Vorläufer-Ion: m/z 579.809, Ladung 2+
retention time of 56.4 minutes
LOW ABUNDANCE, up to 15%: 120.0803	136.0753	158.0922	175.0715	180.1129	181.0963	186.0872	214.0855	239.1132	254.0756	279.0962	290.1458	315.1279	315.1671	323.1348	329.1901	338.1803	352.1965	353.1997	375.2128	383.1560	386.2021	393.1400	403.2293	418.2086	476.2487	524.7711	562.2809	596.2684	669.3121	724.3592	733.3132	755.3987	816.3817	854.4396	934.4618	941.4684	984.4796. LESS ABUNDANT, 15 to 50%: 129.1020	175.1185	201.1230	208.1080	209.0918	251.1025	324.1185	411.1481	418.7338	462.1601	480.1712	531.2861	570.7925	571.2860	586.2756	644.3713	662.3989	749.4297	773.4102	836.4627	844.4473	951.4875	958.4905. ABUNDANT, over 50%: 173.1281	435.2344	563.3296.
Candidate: SLNAELQLDR
Reliability: 99%
Modified residues: none
Calculated mass: 1157.6041 Da
Source protein: Integrin alpha-IIb (ITGA2B, P08514)
Location: 534-543
Organism: Homo sapiens
Ion assignments: y1-NH3 = 158.09; a2 = 173.13; y1 = 175.12; b2 = 201.12; y2 = 290.15; NAE internal = 315.13; b3 = 315.17; b4 = 386.20; y3 = 403.23; y4 = 531.29; y5 = 644.37; y6-H2O = 755.40; y6 = 773.41; y7 = 844.45; y8-NH3 = 941.47; y8 = 958.49

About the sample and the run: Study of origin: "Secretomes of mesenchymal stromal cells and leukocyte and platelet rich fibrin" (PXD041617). Taxonomy: Homo sapiens. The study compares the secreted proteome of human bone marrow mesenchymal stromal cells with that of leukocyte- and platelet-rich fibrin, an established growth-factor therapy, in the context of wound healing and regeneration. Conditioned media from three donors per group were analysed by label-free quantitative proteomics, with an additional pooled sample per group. The sample: material: L-PRF conditioned medium; extract: conditioned medium, 3 kDa ultrafiltration. Proteolytic enzyme: trypsin. Acquired on LTQ Orbitrap Elite with HCD.